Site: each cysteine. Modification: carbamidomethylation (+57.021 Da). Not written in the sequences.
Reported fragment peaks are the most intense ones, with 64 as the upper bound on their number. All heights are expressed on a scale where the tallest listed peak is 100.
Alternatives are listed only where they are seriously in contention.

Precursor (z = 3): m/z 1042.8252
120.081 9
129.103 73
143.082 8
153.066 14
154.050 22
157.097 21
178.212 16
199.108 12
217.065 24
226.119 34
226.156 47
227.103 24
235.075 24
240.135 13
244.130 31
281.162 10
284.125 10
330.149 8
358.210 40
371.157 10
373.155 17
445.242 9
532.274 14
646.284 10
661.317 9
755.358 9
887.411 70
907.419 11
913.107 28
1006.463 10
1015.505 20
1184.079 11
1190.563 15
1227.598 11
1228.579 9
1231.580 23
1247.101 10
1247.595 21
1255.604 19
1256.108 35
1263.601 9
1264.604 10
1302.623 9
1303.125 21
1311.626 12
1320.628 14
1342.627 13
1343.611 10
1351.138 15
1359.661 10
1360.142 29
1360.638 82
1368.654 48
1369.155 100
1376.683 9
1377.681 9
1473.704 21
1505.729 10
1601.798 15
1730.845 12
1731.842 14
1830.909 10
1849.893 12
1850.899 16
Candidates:
  (ac)-ISM(ox)PEGSFQN(deam)FVEKIESEKPEESSPKN, 70%
  (ac)-ISM(ox)PEGSFQNFVEKIESEKPEESSPKN selected as M+1, 15%
  (ac)-ISM(ox)PEGSFQ(deam)NFVEKIESEKPEESSPKN, 10%
Explained peaks, assuming the first: 358.210 is y3, 445.242 is y4, 532.274 is y5, 661.317 is y6, 887.411 is y8, 1015.505 is y9, 1231.580 is y11, 1360.638 is y12, 1473.704 is y13, 1601.798 is y14, 1730.845 is y15, 1184.079 is y20^2, 1227.598 is y21^2, 1256.108 is y22^2, 1320.628 is y23^2, 1369.155 is y24^2, 913.107 is y24^3, 244.130 is y2-17, 1342.627 is y12-18, 1343.611 is y12-17, 1247.101 is y22-18^2, 1247.595 is y22-17^2, 1311.626 is y23-18^2, 1360.142 is y24-18^2, 199.108 is int PE-28, 217.065 is int SM(ox)-18, 226.156 is int KP, 227.103 is int PE, 235.075 is int SM(ox), 284.125 is int PEG, 371.157 is int PEGS, 646.284 is int PEGSFQ, 120.081 is F immonium, 1731.842 is y15+i

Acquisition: Species of origin: Borreliella burgdorferi. Sample conditions: run type: fraction series; strain: B31-5A4; extract: total proteome, high pH reversed-phase fractionation; fraction: fraction 13.